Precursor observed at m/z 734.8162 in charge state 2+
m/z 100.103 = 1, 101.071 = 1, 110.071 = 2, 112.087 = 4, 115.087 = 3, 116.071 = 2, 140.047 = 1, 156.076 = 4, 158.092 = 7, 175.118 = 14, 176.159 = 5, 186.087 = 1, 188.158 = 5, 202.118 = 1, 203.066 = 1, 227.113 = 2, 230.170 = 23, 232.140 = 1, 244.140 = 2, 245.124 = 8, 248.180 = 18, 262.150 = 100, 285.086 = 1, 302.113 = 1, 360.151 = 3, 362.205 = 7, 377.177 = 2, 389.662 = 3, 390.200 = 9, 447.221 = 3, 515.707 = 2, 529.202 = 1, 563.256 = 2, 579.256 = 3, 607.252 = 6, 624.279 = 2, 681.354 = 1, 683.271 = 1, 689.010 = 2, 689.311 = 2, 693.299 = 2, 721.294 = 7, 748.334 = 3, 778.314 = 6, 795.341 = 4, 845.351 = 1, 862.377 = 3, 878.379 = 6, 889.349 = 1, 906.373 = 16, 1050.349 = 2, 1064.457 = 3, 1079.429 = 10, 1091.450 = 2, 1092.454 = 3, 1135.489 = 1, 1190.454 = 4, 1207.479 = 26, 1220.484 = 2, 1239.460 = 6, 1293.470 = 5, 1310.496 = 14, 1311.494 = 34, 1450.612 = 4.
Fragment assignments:
175.12  y1
262.15  y2
377.18  y3
563.26  y4
748.33  y6
862.38  y7
1079.43  y9
390.20  b1
447.22  b2
607.25  b3
721.29  b4
778.31  b5
906.37  b6
1092.45  b7
1207.48  b8
158.09  y1-NH3
244.14  y2-H2O
245.12  y2-NH3
360.15  y3-NH3
845.35  y7-NH3
889.35  b6-NH3
1190.45  b8-NH3
362.21  a1
579.26  a3
693.30  a4
878.38  a6
1064.46  a7
186.09  int GQ
203.07  int DS
302.11  int WD
101.07  Q immonium
112.09  R-NH3 immonium
230.17  tag ion
Top candidate: (+229.16)-C(+57.02)GC(+57.02)NGQWDSR, confident, 99%
Chemical formula: C55[13C]4H90N19[15N]O20S2
Intensity explained: 69%
Taxon: Nematostella vectensis
Order not fixed by the main ion series: none

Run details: organism=Nematostella vectensis. Sample conditions: material: decellularized mesoglea (extracellular matrix). Digest: trypsin. The experiment used Q Exactive as its mass spectrometer.